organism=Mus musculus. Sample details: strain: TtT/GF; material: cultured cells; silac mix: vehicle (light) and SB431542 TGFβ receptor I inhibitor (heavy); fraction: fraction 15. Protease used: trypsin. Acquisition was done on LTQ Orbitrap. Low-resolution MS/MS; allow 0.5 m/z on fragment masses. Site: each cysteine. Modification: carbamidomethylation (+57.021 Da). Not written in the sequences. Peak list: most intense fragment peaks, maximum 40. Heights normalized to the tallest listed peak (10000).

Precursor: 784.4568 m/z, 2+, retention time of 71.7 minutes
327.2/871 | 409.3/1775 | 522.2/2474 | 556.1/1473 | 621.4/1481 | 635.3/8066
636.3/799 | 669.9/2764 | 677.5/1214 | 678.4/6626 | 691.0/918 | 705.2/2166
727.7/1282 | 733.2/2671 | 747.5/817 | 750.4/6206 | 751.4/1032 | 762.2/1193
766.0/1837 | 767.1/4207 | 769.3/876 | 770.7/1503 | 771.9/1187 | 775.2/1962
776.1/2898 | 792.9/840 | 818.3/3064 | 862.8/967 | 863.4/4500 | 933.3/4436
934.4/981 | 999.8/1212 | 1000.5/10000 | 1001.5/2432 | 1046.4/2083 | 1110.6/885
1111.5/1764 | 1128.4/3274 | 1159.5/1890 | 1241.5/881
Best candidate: LVNLQHLDLLNNR(+6)
Posterior probability: 99%
Modifications: a heavy SILAC label on R13
Theoretical neutral mass: 1566.8938 Da
Share of listed intensity explained: 75%
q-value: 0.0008
Source protein: Leucine-rich repeat-containing protein 59 (Lrrc59, Q922Q8)
Residues: 84-96
Taxon: Mus musculus
Residues whose order the peaks leave open: N11-R13
Assigned peaks:
327.2  b3
409.3  y3
522.2  y4
621.4  y10^2+
635.3  y5
636.3  y5 M+1
678.4  y11^2+
705.2  b6
727.7  y12^2+
733.2  y6-NH3
750.4  y6
751.4  y6 M+1
775.2  precursor-H2O^2+
818.3  b7
863.4  y7
933.3  b8
934.4  b8 M+1
1000.5  y8
1001.5  y8 M+1
1046.4  b9
1110.6  y9-H2O
1111.5  y9-NH3
1128.4  y9
1159.5  b10
1241.5  y10